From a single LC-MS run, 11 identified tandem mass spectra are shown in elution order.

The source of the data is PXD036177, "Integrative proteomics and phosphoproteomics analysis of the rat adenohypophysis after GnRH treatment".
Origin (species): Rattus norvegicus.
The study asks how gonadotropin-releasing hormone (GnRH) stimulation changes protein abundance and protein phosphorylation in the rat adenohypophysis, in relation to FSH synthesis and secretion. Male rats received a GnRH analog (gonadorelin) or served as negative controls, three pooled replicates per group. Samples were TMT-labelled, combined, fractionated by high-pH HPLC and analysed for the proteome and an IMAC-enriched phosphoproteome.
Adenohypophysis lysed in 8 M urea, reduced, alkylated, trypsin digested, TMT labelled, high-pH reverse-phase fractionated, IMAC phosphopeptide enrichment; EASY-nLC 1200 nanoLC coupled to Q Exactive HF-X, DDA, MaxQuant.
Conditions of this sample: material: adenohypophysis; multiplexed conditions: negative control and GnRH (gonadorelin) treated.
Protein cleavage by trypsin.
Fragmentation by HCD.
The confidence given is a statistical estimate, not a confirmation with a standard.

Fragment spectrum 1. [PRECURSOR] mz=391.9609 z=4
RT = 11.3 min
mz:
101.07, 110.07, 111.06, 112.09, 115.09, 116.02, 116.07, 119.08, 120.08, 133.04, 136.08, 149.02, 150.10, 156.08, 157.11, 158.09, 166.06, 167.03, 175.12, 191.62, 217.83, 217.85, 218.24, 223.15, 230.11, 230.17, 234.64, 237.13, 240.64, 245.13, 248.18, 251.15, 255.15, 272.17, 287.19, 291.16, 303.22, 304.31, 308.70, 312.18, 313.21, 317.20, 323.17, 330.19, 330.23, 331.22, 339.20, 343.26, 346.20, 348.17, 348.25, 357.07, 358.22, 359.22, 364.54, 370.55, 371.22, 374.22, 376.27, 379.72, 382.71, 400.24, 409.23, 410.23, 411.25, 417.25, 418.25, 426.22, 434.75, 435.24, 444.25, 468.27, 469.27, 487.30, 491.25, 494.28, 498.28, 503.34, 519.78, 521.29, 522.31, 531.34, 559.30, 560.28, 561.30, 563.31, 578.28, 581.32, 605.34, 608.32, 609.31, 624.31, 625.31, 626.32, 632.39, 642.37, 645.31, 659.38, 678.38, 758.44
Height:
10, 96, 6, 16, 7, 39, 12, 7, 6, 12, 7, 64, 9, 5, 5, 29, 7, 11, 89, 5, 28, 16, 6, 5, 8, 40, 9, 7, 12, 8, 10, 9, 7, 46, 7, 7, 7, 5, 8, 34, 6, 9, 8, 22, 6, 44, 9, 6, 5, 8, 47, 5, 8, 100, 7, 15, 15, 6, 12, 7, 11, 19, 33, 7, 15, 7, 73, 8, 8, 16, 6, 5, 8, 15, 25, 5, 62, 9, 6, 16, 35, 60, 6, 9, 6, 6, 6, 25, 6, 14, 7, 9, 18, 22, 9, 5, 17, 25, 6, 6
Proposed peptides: {"(tmt)-TC(cam)STQVHLHPR": "very high, 99%"}
Fragment ions:
101.07 → Imm-Q
110.07 → Imm-H
112.09 → Imm-R-17
133.04 → Imm-C(cam)
157.11 → y1-18
158.09 → y1-17
175.12 → y1
230.17 → whole tag
255.15 → y2-17
272.17 → y2
303.22 → a1
330.19 → y5^2+
331.22 → b1
371.22 → y6-17^2+
379.72 → y6^2+
409.23 → y3
435.24 → y7-17^2+
491.25 → b2
494.28 → y8^2+
522.31 → y4
560.28 → b3-18
578.28 → b3
659.38 → y5
758.44 → y6

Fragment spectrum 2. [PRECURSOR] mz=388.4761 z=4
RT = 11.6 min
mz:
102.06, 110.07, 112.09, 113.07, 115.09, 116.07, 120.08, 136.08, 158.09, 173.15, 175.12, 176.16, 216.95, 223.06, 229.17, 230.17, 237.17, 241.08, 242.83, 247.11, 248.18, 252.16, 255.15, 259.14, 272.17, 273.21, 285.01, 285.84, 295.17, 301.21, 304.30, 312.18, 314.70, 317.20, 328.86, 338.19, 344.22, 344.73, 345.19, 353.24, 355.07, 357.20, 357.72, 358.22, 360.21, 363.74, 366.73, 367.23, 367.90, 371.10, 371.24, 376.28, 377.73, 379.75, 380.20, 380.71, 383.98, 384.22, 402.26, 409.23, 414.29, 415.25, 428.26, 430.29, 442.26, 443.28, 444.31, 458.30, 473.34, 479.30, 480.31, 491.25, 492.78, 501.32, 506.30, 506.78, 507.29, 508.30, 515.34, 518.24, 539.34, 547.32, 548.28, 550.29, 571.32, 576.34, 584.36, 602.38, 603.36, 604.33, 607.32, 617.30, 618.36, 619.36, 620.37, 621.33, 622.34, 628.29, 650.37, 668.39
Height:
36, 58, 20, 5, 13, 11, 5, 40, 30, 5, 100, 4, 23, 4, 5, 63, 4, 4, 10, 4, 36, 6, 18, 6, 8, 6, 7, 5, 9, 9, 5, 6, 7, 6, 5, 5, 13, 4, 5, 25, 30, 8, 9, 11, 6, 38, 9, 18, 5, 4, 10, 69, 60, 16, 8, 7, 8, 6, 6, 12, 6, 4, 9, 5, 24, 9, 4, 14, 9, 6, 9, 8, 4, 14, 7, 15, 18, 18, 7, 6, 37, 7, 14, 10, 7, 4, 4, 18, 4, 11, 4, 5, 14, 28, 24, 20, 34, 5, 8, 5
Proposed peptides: {"(tmt)-NLLPDTEYK(tmt)": "high, 90%"}
Fragment ions:
102.06 → Imm-E
136.08 → Imm-Y
230.17 → whole tag
344.22 → b1
376.28 → y1
383.98 → parent-18^4+
384.22 → parent-17^4+
491.25 → y6^2+
539.34 → y2
604.33 → y8^2+
650.37 → y3-18
668.39 → y3

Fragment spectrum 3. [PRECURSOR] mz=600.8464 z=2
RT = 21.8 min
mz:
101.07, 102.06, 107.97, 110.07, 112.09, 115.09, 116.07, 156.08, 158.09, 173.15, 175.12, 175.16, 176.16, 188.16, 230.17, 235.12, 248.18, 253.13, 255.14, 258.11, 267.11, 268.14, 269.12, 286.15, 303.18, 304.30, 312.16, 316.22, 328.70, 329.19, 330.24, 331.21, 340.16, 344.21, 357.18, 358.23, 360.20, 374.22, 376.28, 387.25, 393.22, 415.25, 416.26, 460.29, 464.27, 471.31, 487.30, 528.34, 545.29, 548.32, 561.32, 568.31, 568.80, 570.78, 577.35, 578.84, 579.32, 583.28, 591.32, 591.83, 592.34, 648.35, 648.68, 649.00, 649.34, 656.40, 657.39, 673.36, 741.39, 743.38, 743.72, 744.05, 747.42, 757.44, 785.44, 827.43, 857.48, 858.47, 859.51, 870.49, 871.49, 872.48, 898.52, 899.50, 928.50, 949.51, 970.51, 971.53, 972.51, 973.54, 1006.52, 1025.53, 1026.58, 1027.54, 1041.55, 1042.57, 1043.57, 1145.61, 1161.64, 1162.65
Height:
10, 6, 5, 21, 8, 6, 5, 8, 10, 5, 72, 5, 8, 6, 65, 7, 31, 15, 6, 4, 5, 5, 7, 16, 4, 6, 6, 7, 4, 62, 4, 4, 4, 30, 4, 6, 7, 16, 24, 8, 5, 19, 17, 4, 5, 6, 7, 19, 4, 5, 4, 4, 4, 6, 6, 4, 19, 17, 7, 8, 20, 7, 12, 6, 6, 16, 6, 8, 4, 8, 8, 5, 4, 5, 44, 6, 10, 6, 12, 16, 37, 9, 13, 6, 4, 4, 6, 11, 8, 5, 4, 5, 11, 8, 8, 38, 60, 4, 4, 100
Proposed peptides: {"(tmt)-NAIQEIQR": "high, 90%"}
Fragment ions:
101.07 → Imm-Q
102.06 → Imm-E
112.09 → Imm-R-17
158.09 → y1-17
175.12 → y1
230.17 → whole tag
286.15 → y2-17
303.18 → y2
316.22 → a1
344.21 → b1
387.25 → a2
415.25 → b2
416.26 → y3
528.34 → b3
592.34 → parent-17^2+
656.40 → b4
673.36 → y5
757.44 → a5
785.44 → b5
857.48 → y7
898.52 → b6
1026.58 → b7

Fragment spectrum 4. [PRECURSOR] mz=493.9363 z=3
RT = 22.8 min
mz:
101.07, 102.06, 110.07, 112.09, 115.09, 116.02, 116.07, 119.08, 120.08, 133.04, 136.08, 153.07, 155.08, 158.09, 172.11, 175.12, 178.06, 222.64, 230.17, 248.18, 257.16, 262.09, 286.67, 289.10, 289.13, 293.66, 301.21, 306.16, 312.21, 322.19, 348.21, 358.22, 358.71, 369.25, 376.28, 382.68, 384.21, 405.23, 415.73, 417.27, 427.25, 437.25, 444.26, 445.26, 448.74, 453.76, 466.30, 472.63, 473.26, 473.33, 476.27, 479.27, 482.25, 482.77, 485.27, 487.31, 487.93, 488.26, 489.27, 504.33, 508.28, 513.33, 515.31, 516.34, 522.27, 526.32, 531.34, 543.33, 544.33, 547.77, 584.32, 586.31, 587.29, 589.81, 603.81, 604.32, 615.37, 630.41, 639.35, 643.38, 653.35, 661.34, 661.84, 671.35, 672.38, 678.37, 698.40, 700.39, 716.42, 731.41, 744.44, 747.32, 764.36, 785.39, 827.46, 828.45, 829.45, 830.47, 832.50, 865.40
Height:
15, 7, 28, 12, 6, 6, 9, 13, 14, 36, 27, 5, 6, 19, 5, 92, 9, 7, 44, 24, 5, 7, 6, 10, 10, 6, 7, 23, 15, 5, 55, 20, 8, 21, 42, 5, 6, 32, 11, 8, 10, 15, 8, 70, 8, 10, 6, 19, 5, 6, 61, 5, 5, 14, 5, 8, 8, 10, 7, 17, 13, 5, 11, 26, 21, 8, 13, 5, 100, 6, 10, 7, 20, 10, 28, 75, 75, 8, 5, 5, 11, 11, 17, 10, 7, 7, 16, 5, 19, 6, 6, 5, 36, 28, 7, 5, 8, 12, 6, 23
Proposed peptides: {"(tmt)-RPPDNSFYVR": "very high, 99%"}
Fragment ions:
112.09 → Imm-R-17
120.08 → Imm-F
136.08 → Imm-Y
158.09 → y1-17
175.12 → y1
230.17 → whole tag
257.16 → y2-17
348.21 → b4^2+
405.23 → b5^2+
437.25 → y3
448.74 → b6^2+
466.30 → b2-17
487.93 → parent-18^3+
488.26 → parent-17^3+
522.27 → b7^2+
547.77 → y9^2+
584.32 → y4
603.81 → b8^2+
653.35 → b9^2+
671.35 → y5
678.37 → b4-17
785.39 → y6
Another precursor seems to contribute: (tmt)-AGSVATC(cam)QAVMR (3+), giving y2 306.16, b3 445.26, y4 476.27, b4 544.33, y5 604.32, b5 615.37, b6 716.42, y6 764.36, y7 865.40

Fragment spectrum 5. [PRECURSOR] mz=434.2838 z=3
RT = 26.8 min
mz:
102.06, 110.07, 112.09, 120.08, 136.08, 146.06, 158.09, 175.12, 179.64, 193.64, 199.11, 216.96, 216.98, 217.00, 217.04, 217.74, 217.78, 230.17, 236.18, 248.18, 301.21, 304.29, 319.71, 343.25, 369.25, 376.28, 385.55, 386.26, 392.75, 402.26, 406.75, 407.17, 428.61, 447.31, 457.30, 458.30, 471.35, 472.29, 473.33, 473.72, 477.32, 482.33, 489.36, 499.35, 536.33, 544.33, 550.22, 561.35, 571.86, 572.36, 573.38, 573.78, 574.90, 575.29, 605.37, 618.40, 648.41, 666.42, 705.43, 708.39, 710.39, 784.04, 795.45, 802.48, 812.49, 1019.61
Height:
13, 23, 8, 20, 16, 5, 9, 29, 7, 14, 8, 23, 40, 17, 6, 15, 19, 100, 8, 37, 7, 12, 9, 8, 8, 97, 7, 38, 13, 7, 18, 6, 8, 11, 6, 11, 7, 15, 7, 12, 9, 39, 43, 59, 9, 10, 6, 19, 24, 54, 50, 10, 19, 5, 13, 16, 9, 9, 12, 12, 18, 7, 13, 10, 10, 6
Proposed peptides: {"(tmt)-RLPSELK(tmt)": "very high, 99%"}
Fragment ions:
102.06 → Imm-E
112.09 → Imm-R-17
193.64 → b1^2+
230.17 → whole tag
376.28 → y1
392.75 → y5-18^2+
406.75 → b5^2+
428.61 → parent-17^3+
471.35 → y2-18
482.33 → b2-17
489.36 → y2
618.40 → y3
666.42 → b4-17
705.43 → y4
795.45 → b5-17
802.48 → y5
812.49 → b5

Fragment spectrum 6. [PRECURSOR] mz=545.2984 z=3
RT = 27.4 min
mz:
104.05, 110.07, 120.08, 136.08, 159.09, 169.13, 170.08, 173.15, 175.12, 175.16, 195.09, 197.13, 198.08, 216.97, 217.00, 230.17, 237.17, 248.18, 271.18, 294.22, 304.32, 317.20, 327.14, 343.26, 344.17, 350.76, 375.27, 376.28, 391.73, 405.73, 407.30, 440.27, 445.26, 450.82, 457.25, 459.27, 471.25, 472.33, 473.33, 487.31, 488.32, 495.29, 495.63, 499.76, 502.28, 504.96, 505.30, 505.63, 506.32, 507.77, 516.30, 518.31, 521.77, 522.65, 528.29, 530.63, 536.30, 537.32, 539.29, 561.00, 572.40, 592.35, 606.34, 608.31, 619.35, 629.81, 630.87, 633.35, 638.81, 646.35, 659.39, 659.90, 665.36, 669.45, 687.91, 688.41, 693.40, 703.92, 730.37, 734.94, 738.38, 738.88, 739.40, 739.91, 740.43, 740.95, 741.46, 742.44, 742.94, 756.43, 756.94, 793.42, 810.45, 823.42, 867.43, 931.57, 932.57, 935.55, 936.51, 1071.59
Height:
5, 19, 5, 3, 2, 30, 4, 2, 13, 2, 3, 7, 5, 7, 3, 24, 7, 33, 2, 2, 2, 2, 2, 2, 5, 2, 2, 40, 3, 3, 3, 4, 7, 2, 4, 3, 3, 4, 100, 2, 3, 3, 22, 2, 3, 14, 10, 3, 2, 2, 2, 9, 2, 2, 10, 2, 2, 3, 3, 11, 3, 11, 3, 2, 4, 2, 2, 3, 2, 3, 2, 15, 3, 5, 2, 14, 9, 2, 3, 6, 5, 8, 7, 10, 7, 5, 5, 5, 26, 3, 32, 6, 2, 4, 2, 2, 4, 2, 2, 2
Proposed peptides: {"(tmt)-RYGGFMTSEK(tmt)": "high, 90%"}
Fragment ions:
104.05 → Imm-M
120.08 → Imm-F
136.08 → Imm-Y
230.17 → whole tag
376.28 → y1
405.73 → b5^2+
471.25 → b6^2+
487.31 → y2-18
521.77 → b7^2+
539.29 → parent-18^3+
592.35 → y3
629.81 → b9^2+
646.35 → b4-17
693.40 → y4
793.42 → b5-17
810.45 → b5

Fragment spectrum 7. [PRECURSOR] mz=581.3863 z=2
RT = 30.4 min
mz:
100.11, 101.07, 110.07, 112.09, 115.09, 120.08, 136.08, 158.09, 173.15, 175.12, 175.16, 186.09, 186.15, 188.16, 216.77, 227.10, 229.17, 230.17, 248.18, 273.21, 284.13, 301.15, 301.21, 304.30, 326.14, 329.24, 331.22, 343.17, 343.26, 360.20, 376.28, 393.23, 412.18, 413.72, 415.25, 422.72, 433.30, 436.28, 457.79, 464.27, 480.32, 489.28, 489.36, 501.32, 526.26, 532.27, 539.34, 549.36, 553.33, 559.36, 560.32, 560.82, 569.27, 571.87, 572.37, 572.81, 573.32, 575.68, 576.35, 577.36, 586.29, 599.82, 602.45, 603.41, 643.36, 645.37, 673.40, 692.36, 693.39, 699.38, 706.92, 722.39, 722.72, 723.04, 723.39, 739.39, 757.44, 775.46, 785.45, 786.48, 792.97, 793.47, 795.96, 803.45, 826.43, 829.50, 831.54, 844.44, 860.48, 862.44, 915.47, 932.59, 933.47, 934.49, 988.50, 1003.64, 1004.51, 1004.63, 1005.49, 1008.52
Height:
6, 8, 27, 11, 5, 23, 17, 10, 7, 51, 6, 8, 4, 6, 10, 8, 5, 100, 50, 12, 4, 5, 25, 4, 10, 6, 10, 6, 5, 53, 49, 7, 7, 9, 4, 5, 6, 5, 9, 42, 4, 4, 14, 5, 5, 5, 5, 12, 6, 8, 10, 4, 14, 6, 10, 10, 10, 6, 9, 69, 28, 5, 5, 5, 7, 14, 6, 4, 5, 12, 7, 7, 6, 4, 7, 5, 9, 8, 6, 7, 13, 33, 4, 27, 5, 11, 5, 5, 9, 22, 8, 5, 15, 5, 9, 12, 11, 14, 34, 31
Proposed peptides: {"(tmt)-TGTAILK(tmt)": "high, 90%"}
Fragment ions:
230.17 → whole tag
331.22 → b1
376.28 → y1
489.28 → b3
489.36 → y2
560.32 → b4
572.37 → parent-18^2+
602.45 → y3
673.40 → b5
786.48 → b6
831.54 → y6
Another precursor seems to contribute: (tmt)-AYIPEGQR (2+), giving y1 175.12, y3 360.20, b2 464.27, b3 577.36, y5 586.29, y6 699.38, b5 803.45, b6 860.48, y7 862.44

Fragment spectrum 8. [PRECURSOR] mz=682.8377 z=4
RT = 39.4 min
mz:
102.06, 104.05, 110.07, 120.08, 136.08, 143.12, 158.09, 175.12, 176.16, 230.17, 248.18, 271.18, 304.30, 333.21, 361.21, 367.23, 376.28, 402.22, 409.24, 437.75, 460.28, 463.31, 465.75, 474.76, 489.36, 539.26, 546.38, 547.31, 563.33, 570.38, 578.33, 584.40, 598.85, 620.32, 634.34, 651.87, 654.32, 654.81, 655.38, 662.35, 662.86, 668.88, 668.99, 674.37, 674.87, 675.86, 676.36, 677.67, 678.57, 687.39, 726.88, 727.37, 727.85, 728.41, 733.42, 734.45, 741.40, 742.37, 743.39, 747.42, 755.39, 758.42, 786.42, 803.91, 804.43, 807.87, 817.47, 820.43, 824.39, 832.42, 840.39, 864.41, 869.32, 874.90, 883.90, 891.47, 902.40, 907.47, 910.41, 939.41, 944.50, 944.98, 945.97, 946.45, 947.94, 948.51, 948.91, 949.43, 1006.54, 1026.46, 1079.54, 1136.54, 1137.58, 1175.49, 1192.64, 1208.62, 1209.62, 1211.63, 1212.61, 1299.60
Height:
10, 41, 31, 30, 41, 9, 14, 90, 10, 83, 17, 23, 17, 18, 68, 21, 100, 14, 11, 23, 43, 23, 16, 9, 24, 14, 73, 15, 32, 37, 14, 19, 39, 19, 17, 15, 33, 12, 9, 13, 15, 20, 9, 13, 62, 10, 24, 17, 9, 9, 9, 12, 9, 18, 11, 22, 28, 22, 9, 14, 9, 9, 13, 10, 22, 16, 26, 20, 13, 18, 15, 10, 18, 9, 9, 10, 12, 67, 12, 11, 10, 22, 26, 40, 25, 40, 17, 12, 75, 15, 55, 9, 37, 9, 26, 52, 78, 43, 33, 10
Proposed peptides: {"(tmt)-HFDC(cam)AYLYHNESEVGMGIK(tmt)": "very high, 99%"}
Fragment ions:
102.06 → Imm-E
104.05 → Imm-M
110.07 → Imm-H
120.08 → Imm-F
136.08 → Imm-Y
230.17 → whole tag
367.23 → b1
376.28 → y1
489.36 → y2
546.38 → y3
678.57 → parent-17^4+
734.45 → y5
874.90 → b12-18^2+
883.90 → b12^2+
939.41 → b13-18^2+
1026.46 → b15^2+
1136.54 → b7
1299.60 → b8

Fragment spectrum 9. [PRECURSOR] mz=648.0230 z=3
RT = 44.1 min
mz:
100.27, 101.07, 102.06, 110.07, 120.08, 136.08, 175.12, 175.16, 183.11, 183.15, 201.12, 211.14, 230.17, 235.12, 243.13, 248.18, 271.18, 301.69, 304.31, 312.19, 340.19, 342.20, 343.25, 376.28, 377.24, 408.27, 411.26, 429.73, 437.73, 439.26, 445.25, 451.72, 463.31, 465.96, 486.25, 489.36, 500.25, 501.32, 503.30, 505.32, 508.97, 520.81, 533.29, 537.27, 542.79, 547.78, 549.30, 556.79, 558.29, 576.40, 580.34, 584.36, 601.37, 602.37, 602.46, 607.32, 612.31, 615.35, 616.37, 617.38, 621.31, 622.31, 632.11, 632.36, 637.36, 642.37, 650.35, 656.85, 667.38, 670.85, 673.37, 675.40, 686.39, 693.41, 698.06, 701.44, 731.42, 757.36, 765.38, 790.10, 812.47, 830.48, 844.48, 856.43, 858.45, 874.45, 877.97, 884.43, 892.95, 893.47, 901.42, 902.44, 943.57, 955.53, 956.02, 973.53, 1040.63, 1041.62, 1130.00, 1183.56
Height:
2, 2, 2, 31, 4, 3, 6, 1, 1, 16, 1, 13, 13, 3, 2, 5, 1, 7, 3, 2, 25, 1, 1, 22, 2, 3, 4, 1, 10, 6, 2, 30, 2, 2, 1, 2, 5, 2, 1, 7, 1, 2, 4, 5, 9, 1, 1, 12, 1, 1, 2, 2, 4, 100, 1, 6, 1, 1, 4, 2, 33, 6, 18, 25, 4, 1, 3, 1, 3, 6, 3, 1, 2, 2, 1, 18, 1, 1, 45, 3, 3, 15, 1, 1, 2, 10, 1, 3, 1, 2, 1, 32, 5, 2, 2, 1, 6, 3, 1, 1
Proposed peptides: {"(tmt)-FC(cam)LDHPLEVPEK(tmt)": "very high, 99%"}
Fragment ions:
102.06 → Imm-E
110.07 → Imm-H
120.08 → Imm-F
183.15 → int(PL-28)
211.14 → int(PL)
230.17 → whole tag
235.12 → int(HP)
243.13 → int(LE)
301.69 → y3^2+
340.19 → int(PLE)
342.20 → int(LEV)
376.28 → y1
377.24 → b1
439.26 → int(PLEV)
451.72 → b5^2+
500.25 → b6^2+
505.32 → y2
520.81 → y7^2+
537.27 → b2
556.79 → b7^2+
580.34 → y8-18^2+
584.36 → y3-18
602.37 → y3
612.31 → b8-18^2+
621.31 → b8^2+
650.35 → b3
670.85 → b9^2+
701.44 → y4
765.38 → b4
812.47 → y5-18
830.48 → y5
874.45 → a5
884.43 → b5-18
902.44 → b5
943.57 → y6
1040.63 → y7

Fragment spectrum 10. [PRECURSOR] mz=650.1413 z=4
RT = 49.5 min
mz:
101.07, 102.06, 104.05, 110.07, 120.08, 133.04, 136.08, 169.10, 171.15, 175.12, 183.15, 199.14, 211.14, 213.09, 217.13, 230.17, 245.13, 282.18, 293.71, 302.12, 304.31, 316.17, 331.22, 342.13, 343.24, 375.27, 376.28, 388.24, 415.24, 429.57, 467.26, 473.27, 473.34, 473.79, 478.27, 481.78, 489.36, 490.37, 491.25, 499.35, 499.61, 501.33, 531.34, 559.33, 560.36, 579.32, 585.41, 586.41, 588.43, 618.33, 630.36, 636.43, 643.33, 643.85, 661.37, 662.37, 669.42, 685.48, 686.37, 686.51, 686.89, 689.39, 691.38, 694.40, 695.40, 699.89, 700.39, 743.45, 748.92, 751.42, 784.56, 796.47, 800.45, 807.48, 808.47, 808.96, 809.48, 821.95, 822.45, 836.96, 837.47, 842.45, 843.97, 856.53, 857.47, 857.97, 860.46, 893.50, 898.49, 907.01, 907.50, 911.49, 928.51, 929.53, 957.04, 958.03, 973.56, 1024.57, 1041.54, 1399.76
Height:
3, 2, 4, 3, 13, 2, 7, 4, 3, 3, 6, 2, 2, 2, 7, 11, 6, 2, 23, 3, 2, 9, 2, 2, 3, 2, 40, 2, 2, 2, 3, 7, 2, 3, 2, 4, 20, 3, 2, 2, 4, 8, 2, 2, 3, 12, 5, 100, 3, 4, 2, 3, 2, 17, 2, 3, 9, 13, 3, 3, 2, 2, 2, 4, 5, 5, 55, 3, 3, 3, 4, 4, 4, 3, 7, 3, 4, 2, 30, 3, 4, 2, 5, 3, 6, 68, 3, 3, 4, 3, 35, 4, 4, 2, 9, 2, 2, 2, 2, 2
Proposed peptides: {"(tmt)-TC(cam)PK(tmt)PDELPFAVVVPLK(tmt)": "very high, 99%"}
Fragment ions:
102.06 → Imm-E
120.08 → Imm-F
133.04 → Imm-C(cam)
171.15 → int(VV-28)
183.15 → int(LP-28)
199.14 → int(VV)
211.14 → int(LP)
213.09 → int(PD)
217.13 → int(PF-28)
230.17 → whole tag
245.13 → int(PF)
293.71 → y3^2+
316.17 → int(PFA)
331.22 → b1
342.13 → int(PDE)
343.24 → y4^2+
376.28 → y1
415.24 → int(PFAV)
489.36 → y2
491.25 → b2
579.32 → b6^2+
586.41 → y3
643.85 → b7^2+
685.48 → y4
691.38 → b8-18^2+
700.39 → b8^2+
748.92 → b9^2+
784.56 → y5
822.45 → b10^2+
857.97 → b11^2+
898.49 → b12-18^2+
907.50 → b12^2+
957.04 → b13^2+
1399.76 → b8

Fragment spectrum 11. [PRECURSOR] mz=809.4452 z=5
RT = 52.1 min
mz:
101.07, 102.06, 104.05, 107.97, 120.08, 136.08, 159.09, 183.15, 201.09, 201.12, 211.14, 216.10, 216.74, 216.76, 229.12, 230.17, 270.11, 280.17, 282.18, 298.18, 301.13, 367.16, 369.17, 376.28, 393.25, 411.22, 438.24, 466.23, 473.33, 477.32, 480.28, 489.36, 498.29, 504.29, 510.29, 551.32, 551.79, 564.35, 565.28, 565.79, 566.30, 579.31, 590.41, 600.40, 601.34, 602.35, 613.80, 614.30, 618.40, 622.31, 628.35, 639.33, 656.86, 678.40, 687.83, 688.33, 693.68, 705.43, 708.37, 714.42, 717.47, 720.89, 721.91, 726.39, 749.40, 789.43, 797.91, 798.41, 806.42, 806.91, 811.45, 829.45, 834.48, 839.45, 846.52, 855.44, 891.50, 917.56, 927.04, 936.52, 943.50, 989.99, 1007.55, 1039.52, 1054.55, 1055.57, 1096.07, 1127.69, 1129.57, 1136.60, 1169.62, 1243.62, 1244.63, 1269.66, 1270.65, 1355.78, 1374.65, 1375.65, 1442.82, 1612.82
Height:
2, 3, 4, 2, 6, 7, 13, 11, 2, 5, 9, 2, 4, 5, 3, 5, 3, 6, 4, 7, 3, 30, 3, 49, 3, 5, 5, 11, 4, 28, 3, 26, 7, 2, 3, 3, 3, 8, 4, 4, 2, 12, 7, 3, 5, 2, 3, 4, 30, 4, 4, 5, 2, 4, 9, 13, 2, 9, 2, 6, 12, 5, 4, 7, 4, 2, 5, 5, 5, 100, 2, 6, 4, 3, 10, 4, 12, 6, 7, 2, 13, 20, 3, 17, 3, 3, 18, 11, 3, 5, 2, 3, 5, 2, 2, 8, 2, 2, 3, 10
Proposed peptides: {"(tmt)-EAVRPSAVSEGQGDPPGDVLPISLSPMPLAEVELK(tmt)": "very high, 99%"}
Fragment ions:
101.07 → Imm-Q
102.06 → Imm-E
104.05 → Imm-M
183.15 → int(LP-28)
201.09 → int(AE)
201.12 → int(IS)
211.14 → int(LP)
229.12 → int(EV)
230.17 → whole tag
270.11 → int(GDP)
280.17 → int(PIS-18)
282.18 → int(PLA)
298.18 → int(PIS)
367.16 → int(GDPP)
376.28 → y1
466.23 → int(PPGDV)
489.36 → y2
498.29 → int(PISLS)
564.35 → y8^2+
579.31 → int(PPGDVL)
600.40 → y3-18
618.40 → y3
628.35 → b10^2+
656.86 → b11^2+
678.40 → y10^2+
717.47 → y4
720.89 → b12^2+
721.91 → y11^2+
749.40 → b13^2+
797.91 → b14-18^2+
798.41 → b14-17^2+
806.91 → b14^2+
846.52 → y5
855.44 → b15^2+
917.56 → y6
927.04 → y15^2+
989.99 → b18^2+
1039.52 → b19^2+
1096.07 → b20^2+
1127.69 → y8
1355.78 → y10
1442.82 → y11
1612.82 → b14
Another precursor seems to contribute: (tmt)-EEILDNWNMFVGSQATNYGEDLTK(tmt) (4+), giving y2 477.32, y3 590.41, y4 705.43, b4 714.42, b5 829.45, y5 834.48, y6 891.50, b6 943.50, b7 1129.57, b8 1243.62, y9 1269.66